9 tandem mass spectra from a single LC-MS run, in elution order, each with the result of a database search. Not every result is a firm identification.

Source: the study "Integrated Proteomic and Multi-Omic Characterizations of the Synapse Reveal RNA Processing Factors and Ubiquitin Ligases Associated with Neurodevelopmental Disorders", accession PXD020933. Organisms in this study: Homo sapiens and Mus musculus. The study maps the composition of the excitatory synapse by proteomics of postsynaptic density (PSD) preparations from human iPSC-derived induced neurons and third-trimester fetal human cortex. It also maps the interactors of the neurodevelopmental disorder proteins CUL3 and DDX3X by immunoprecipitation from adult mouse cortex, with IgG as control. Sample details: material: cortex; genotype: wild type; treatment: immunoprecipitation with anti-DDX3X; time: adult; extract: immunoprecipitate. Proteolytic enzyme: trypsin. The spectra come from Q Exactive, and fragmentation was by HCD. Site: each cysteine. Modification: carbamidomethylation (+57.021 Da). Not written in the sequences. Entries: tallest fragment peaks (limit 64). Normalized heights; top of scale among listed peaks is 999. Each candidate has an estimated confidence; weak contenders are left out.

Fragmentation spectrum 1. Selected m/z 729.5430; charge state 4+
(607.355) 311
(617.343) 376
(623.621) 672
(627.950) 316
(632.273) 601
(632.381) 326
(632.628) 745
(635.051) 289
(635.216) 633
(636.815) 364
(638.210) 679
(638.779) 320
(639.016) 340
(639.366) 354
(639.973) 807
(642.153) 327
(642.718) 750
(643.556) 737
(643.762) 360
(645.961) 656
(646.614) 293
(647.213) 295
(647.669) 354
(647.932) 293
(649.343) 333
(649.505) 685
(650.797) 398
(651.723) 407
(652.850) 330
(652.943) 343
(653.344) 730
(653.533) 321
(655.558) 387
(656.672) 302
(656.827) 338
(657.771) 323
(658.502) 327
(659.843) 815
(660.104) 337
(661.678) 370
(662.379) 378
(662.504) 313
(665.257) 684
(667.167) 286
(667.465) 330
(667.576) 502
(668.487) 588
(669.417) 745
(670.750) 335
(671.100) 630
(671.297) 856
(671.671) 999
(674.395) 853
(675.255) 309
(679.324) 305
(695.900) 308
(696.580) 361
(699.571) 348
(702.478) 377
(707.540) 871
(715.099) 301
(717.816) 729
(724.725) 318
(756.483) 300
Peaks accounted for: no ion series assigned
First choice: no reliable match

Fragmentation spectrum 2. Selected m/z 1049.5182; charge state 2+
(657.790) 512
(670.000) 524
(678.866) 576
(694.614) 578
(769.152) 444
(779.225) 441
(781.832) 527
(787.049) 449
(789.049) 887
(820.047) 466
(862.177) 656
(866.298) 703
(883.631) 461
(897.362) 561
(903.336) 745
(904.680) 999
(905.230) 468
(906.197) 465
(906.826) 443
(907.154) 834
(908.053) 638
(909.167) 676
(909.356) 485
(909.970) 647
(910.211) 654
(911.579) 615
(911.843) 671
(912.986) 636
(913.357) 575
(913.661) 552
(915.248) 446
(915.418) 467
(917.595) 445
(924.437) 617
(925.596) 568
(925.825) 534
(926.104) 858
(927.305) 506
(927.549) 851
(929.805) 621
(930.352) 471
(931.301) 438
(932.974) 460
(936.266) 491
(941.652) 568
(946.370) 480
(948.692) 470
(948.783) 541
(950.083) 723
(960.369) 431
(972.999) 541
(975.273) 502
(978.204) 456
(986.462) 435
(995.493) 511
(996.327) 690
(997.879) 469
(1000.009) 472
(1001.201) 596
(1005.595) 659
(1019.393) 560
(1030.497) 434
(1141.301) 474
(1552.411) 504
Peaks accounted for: no ion series assigned
First choice: none found

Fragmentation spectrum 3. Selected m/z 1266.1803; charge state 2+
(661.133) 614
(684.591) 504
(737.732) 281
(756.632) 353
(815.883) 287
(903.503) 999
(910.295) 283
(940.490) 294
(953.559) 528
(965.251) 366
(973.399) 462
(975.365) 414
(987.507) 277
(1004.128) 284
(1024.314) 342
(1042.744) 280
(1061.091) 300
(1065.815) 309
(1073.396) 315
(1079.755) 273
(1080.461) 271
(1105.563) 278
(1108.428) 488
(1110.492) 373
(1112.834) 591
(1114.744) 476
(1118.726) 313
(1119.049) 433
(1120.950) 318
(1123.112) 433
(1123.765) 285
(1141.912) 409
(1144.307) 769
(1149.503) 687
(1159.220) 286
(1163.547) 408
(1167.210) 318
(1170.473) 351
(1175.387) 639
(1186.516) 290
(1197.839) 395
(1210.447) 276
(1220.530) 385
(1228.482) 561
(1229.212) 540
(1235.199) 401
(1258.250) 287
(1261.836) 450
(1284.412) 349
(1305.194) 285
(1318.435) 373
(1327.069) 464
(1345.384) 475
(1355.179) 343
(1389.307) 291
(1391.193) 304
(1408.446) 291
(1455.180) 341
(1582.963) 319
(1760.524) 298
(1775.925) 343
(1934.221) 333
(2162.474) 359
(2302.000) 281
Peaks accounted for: no ion series assigned
First choice: not identified

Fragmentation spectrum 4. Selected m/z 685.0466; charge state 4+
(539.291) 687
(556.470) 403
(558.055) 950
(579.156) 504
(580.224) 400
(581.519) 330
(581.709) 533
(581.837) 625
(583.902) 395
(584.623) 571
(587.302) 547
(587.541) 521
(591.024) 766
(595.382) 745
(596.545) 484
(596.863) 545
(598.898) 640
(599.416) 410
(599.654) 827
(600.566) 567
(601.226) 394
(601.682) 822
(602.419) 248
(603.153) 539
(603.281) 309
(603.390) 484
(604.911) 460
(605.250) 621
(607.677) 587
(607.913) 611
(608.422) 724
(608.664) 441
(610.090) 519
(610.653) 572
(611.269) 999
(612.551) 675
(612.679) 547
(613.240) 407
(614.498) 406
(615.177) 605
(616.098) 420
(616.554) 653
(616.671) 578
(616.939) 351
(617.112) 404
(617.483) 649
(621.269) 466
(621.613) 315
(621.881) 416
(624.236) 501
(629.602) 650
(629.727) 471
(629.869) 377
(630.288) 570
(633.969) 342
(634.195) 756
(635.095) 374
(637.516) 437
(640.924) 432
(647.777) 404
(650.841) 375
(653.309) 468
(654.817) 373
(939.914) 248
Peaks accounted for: no ion series assigned
First choice: unknown

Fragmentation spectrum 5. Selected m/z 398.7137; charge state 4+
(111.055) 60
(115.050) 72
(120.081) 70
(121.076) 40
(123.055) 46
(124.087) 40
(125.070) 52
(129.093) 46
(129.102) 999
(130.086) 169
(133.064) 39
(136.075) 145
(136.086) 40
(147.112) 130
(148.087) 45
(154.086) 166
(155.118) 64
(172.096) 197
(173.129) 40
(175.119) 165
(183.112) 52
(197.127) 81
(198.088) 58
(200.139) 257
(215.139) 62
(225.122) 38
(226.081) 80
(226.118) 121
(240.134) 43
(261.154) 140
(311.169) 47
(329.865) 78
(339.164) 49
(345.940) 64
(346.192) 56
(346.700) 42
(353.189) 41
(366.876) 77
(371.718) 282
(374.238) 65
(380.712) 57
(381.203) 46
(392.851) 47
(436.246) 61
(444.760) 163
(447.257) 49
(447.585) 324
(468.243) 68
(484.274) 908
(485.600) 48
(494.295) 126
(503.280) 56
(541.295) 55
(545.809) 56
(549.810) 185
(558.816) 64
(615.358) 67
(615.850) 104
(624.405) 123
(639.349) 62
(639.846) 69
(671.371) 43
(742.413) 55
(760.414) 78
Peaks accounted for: y1 +K = 147.112; y2 +N = 261.154; y3 +L = 374.238; y4 +E = 503.280; y6 +EK = 760.414; y6(2+) = 380.712; y7(2+) +K = 444.760; y8(2+) +V = 494.295; y8(3+) = 329.865; y9(2+) +E = 558.816; y10(2+) +L = 615.358; y1-18 = 129.102; y1-17 = 130.086; y6-18 = 742.413; y7-17(2+) = 436.246; y9-18(2+) = 549.810
First choice: M(+15.99)SQLEVKEKELNK, probability 0.99
Calculated mass: 1590.8287 Da | Residues whose order the peaks leave open: M1-Q3, E8-K9

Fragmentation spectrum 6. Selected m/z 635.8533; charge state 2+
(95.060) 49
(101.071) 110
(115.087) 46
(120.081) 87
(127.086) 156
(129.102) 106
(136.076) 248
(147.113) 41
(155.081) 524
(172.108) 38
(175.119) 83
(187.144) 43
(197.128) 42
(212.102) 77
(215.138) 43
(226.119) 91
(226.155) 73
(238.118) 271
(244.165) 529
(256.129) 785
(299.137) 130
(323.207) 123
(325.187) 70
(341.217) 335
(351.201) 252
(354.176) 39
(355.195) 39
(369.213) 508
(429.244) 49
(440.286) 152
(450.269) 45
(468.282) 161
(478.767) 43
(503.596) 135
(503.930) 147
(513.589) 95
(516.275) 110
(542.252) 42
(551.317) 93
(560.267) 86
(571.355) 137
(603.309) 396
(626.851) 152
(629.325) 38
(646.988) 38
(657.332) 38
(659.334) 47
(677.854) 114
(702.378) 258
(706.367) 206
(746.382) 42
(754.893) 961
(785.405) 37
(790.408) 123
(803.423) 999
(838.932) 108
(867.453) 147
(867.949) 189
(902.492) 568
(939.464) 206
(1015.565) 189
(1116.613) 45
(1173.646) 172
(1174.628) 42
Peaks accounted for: y1 +R = 175.119; y7 = 803.423; y8 +V = 902.492; b3 +SAP = 256.129; b4 +L = 369.213; b5 +V = 468.282; b8 +ETS = 785.405; b3-18 = 238.118; b4-18 = 351.201; b5-18 = 450.269; a4 = 341.217; a5 = 440.286; precursor-18(2+) = 626.851
First choice: SAPLVETSTPLR, probability 0.60; or SAPLVTESTPLR, probability 0.10; or something else, probability 0.30

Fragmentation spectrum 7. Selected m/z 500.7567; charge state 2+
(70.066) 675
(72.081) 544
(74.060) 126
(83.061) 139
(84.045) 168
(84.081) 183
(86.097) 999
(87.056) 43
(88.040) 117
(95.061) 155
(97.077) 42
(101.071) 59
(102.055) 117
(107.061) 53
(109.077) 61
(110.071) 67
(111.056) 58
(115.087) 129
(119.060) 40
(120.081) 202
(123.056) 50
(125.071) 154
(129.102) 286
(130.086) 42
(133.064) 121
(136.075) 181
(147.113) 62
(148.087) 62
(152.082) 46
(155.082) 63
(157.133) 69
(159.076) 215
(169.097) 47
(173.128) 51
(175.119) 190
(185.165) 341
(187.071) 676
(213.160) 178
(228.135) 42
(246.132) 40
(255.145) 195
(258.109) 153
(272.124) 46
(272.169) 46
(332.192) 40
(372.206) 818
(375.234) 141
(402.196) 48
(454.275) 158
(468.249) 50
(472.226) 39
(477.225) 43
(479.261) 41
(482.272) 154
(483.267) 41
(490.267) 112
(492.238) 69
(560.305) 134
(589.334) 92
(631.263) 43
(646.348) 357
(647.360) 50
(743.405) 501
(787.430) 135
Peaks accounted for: no ion series assigned
First choice: unidentified

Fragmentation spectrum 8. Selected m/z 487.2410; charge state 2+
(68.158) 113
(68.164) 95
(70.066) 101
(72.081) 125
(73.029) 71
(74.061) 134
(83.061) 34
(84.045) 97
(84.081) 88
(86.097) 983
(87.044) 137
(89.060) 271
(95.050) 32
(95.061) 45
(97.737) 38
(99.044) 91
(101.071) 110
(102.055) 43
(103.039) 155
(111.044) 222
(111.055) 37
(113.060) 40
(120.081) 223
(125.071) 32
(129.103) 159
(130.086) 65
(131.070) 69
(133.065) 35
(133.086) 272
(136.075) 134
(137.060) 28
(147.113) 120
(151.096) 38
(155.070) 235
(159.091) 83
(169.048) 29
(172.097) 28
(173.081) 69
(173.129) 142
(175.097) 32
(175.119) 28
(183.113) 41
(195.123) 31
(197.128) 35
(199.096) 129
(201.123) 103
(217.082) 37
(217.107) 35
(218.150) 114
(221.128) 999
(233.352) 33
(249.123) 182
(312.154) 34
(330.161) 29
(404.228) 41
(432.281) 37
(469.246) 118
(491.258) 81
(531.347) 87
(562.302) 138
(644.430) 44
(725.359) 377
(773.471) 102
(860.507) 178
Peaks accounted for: y1 +R = 175.119; y3 +QT = 404.228; y5 +GT = 562.302; y6 +Y = 725.359; b2 +FT = 249.123; a2 = 221.128; T immonium = 74.061; Q-17 immonium = 84.045; Q immonium = 101.071; F immonium = 120.081; Y immonium = 136.075
First choice: FTYGTQTR, probability 0.35; or something else, probability 0.65

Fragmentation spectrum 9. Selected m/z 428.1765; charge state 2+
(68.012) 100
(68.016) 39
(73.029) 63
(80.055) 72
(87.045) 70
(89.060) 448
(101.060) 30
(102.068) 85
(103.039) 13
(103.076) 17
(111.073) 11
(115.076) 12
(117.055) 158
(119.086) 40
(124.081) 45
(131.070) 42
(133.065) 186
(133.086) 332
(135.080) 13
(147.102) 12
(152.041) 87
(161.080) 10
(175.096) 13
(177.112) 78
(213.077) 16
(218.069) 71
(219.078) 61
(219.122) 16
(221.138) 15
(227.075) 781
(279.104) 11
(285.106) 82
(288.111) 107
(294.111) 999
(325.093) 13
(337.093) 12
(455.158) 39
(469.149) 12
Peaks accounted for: no ion series assigned
First choice: no confident match